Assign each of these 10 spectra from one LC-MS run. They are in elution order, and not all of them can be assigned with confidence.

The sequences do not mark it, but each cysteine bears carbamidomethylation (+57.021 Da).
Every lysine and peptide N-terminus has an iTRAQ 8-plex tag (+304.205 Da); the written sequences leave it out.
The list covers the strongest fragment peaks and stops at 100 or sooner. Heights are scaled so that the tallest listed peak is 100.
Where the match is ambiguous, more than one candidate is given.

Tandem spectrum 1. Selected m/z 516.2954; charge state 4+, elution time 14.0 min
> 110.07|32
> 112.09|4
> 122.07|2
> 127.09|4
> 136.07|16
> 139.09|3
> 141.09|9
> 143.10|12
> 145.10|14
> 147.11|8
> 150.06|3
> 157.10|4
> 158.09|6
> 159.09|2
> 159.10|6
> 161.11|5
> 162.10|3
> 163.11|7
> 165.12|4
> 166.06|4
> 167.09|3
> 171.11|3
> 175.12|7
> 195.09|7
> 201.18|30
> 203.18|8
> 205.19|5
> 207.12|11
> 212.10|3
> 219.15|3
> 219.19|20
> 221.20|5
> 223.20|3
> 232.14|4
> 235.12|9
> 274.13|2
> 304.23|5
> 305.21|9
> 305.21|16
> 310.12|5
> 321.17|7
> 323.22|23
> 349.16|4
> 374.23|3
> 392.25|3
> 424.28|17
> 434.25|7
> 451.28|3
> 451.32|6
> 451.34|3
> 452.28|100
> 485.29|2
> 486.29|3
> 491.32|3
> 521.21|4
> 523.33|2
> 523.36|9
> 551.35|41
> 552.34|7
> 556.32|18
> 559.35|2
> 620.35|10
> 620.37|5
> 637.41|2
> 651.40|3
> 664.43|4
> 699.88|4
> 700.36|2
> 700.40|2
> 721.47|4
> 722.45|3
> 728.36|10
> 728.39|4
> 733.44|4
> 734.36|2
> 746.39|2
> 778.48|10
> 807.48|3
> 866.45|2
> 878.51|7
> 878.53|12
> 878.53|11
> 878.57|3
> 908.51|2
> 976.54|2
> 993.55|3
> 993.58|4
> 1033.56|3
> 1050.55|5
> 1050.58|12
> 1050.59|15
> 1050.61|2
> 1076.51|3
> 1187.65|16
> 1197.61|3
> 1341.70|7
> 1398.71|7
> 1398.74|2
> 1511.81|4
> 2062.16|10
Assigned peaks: 451.32 (y1 +K); 1398.74 (y9); 699.88 (y9²⁺); 1511.81 (y10 +L); 551.35 (b2 +VF); 664.43 (b3 +L); 778.48 (b4 +N); 523.36 (a2); 2062.16 (parent); 112.09 (immonium R-NH3)
ID: VFLNVRDDFNSK (outside chance, 25%)
Measured neutral mass: 2061.152 Da

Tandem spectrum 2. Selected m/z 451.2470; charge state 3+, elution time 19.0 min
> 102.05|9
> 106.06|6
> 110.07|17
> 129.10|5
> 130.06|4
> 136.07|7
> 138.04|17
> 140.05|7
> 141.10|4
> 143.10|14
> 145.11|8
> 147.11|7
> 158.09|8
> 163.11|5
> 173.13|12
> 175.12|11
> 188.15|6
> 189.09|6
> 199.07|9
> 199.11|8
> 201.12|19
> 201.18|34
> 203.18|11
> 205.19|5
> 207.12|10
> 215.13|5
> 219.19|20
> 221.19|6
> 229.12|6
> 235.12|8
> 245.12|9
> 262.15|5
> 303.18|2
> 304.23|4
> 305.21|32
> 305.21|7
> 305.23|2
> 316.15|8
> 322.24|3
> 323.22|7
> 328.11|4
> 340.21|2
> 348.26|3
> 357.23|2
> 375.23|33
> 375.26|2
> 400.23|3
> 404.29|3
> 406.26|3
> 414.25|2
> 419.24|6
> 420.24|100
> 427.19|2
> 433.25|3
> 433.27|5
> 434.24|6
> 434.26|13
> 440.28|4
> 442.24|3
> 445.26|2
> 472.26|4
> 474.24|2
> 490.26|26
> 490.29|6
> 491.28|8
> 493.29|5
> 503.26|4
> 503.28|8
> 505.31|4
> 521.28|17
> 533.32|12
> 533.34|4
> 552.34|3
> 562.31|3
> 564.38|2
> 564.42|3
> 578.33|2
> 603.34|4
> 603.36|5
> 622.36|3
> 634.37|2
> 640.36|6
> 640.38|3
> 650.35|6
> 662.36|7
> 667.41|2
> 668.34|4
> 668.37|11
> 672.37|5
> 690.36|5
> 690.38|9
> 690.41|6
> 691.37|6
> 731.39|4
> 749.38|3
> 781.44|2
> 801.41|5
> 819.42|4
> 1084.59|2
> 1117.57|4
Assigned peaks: 175.12 (y1 +R); 262.15 (y2 +S); 375.23 (y3 +L); 490.26 (y4 +D); 603.34 (y5 +L); 690.38 (y6 +S); 819.42 (y7 +E); 420.24 (b1 +D); 533.32 (b2 +I); 662.36 (b3 +E); 158.09 (y1-NH3); 245.12 (y2-NH3); 357.23 (y3-H2O); 672.37 (y6-H2O); 801.41 (y7-H2O); 731.39 (b4-H2O); 634.37 (a3); 316.15 (int SLD); 102.05 (immonium E); 305.21 (tag ion)
ID: DIESLDLSR (secure, 98%)
Elemental formula: C50[13C]7H98N15[15N]O21
Precursor error: -7.8 ppm
Share of listed intensity explained: 34%
Organism: Arachis hypogaea
Measured neutral mass: 1350.719 Da

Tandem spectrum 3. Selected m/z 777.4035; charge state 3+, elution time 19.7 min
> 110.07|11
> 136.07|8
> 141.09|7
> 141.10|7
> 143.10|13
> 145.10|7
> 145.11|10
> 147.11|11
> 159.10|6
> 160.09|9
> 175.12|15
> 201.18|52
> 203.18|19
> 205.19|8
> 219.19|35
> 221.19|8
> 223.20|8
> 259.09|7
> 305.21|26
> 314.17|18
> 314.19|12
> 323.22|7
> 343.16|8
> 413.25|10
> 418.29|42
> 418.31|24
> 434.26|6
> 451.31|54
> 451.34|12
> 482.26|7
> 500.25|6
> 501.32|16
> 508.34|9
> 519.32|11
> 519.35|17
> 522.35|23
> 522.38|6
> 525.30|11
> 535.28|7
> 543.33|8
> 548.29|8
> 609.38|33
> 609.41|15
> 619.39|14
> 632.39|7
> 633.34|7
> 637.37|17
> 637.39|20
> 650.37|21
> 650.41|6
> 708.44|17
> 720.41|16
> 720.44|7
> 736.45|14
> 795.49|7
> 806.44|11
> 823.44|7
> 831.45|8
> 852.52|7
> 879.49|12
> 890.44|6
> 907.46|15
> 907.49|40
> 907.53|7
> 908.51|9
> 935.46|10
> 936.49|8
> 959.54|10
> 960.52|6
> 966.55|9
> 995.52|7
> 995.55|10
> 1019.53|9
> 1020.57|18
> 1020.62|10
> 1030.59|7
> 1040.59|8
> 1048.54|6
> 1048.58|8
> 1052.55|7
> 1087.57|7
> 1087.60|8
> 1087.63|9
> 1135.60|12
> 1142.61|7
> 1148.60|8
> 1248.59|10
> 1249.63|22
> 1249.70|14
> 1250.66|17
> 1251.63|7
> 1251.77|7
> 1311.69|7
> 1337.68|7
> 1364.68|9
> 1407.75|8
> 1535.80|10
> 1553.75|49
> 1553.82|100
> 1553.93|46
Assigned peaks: no ion series assigned
ID: not identified
Measured neutral mass: 2329.189 Da

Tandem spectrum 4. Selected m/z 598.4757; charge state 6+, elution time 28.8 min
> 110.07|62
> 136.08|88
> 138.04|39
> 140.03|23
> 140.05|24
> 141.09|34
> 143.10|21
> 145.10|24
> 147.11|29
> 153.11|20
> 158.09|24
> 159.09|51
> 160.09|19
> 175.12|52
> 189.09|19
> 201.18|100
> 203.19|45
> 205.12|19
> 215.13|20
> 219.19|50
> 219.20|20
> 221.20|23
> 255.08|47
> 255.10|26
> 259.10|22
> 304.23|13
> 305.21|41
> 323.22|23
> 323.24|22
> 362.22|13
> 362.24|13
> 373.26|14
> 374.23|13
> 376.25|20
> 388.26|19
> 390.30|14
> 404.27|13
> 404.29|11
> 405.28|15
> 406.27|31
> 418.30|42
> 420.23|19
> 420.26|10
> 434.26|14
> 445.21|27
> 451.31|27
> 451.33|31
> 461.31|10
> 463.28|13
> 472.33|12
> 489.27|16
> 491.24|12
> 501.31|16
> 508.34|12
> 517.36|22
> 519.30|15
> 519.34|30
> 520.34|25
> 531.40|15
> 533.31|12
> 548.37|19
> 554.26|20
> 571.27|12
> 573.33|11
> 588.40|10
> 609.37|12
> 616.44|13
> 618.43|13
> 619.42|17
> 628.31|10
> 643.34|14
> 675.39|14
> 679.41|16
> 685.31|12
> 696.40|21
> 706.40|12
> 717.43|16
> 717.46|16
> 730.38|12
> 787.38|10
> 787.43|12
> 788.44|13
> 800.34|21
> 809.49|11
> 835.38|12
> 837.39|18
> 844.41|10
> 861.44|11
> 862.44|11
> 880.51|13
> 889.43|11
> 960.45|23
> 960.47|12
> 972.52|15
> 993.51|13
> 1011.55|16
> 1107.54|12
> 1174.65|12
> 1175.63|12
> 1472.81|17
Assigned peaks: no ion series assigned
ID: no peptide assigned
Measured neutral mass: 3584.811 Da

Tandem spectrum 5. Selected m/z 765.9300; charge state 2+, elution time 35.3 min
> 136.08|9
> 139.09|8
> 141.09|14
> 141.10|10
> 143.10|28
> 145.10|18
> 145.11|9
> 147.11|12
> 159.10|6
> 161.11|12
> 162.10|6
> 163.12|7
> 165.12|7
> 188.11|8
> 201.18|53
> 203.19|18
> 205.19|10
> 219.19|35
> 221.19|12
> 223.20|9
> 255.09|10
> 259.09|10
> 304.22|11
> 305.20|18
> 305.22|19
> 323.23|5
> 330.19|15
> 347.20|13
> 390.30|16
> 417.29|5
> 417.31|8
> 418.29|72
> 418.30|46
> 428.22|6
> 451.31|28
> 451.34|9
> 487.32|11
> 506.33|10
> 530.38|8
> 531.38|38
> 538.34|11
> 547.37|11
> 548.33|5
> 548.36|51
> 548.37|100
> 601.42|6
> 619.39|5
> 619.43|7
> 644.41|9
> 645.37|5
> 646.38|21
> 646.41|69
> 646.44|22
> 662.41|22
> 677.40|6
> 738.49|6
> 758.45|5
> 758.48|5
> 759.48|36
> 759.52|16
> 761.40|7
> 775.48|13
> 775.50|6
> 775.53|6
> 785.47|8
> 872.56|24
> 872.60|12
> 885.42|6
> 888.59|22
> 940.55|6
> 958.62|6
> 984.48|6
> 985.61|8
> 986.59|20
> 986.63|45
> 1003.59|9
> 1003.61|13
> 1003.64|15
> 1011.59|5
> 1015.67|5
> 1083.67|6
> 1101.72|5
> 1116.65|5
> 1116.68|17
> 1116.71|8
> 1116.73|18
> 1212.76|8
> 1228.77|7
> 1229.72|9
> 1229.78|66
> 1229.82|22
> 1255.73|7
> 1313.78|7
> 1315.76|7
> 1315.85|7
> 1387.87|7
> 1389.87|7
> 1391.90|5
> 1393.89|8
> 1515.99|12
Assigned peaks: no ion series assigned
ID: unidentified
Measured neutral mass: 1529.845 Da

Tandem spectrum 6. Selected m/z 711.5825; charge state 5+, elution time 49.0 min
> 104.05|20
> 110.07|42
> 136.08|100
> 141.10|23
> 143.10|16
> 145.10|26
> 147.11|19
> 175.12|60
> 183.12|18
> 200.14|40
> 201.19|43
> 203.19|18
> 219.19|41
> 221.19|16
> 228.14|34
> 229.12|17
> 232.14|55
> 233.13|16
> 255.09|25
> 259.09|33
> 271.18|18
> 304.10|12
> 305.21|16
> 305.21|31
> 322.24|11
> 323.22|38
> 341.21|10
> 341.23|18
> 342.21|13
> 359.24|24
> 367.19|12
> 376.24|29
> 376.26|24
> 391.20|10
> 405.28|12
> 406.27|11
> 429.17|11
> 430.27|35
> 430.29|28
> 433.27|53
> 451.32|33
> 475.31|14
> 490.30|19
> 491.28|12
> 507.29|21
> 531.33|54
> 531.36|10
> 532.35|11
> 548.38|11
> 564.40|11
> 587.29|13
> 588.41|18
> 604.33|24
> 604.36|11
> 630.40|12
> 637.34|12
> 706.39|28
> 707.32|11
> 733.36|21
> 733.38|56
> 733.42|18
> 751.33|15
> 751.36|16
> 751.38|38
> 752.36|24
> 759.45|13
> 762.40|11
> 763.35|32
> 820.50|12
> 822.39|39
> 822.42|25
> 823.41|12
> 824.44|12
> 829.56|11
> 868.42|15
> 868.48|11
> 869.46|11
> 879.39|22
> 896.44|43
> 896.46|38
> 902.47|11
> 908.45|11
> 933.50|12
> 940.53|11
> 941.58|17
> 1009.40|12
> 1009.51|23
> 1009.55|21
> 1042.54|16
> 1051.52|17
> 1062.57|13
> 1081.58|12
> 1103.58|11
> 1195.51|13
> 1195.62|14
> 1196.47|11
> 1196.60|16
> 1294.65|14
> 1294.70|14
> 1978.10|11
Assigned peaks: no ion series assigned
ID: no peptide assigned
Measured neutral mass: 3552.876 Da

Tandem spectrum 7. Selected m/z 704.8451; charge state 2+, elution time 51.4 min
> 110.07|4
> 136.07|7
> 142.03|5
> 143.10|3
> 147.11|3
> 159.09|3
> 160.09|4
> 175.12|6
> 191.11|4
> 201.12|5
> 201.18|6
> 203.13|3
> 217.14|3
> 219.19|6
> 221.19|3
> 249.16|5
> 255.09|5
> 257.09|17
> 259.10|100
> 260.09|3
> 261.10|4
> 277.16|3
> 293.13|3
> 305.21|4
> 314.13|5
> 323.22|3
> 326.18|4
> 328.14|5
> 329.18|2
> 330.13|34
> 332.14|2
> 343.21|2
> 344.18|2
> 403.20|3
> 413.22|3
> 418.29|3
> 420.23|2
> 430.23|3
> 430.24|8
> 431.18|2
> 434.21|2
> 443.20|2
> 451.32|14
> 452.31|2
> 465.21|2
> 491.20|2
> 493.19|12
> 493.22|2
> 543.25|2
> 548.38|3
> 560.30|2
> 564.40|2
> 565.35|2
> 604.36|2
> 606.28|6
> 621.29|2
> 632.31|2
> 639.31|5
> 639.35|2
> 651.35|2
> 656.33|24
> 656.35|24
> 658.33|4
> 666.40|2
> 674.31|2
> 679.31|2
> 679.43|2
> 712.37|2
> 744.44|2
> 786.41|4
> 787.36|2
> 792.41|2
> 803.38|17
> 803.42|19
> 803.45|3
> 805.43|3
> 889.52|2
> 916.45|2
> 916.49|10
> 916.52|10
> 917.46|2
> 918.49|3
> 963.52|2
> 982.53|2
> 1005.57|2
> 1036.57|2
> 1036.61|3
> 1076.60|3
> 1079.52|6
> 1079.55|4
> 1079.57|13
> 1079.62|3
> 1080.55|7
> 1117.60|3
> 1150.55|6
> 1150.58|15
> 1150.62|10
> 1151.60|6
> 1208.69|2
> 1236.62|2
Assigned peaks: no ion series assigned
ID: no confident match
Measured neutral mass: 1407.676 Da

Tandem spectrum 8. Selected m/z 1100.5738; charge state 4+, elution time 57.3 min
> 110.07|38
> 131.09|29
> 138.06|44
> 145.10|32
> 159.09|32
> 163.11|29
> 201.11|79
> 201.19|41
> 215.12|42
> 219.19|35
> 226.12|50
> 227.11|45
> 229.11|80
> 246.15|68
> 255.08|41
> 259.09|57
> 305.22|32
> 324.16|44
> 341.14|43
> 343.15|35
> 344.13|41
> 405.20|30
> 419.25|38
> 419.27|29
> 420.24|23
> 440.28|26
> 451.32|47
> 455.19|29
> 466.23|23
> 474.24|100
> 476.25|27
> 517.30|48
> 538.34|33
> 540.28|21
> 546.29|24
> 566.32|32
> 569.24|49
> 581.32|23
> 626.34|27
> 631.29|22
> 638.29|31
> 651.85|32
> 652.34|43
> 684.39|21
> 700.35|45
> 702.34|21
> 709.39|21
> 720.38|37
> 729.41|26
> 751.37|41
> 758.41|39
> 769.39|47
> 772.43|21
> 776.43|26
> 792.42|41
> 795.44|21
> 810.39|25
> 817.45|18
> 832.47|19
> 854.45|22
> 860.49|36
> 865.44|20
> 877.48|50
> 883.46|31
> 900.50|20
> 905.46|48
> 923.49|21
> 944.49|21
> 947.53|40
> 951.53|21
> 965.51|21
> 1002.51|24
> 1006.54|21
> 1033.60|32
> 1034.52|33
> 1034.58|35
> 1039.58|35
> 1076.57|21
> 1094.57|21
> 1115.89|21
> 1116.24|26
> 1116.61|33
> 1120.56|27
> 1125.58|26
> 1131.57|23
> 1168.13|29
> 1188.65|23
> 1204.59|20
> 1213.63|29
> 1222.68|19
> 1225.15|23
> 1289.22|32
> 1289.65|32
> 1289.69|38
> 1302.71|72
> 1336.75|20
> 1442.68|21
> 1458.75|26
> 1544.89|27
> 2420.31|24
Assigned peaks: no ion series assigned
ID: no reliable match
Measured neutral mass: 4398.266 Da

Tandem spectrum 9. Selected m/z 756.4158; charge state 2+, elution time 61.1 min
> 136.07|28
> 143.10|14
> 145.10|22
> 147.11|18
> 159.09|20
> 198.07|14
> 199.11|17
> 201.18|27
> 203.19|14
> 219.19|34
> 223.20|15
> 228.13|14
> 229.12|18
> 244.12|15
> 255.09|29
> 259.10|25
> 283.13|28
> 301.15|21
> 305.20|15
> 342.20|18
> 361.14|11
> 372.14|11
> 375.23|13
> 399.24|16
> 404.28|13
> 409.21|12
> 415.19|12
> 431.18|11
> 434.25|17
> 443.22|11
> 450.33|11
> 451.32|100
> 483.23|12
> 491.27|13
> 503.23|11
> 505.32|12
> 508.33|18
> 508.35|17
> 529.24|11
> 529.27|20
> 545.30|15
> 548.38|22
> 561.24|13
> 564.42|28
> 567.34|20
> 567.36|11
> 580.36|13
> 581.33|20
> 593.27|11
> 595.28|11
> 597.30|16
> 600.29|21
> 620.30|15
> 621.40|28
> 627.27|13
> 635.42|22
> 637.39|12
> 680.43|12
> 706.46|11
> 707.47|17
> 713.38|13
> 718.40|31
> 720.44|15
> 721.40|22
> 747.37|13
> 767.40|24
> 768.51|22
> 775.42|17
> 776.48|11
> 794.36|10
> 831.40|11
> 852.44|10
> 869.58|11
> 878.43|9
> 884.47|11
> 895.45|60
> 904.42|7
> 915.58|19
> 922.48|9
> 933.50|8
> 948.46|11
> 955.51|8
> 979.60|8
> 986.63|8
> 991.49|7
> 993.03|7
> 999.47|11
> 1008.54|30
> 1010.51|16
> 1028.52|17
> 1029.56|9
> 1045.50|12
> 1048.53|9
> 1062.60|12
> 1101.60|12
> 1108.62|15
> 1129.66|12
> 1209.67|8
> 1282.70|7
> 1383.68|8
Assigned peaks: no ion series assigned
ID: no peptide assigned
Measured neutral mass: 1510.817 Da

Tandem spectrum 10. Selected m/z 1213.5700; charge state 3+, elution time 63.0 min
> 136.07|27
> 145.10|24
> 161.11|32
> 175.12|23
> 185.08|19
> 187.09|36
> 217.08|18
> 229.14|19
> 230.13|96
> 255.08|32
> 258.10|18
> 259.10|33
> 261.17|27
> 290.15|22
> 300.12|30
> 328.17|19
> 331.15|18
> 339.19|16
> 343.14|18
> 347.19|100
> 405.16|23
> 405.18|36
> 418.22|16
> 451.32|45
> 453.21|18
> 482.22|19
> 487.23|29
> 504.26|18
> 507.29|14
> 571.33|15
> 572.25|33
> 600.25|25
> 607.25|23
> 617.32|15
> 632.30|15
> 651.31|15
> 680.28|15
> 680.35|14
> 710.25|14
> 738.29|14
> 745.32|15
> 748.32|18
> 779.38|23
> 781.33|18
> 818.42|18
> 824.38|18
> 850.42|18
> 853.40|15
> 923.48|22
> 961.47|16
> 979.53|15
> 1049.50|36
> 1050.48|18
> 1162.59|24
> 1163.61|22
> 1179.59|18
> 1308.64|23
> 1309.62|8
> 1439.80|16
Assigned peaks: no ion series assigned
ID: not identified
Measured neutral mass: 3637.688 Da

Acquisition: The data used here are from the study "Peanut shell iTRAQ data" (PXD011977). Organism: Arachis hypogaea. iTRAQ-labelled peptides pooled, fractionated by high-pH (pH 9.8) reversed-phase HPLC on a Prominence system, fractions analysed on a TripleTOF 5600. Proteolysis: trypsin. Recorded on TripleTOF 5600.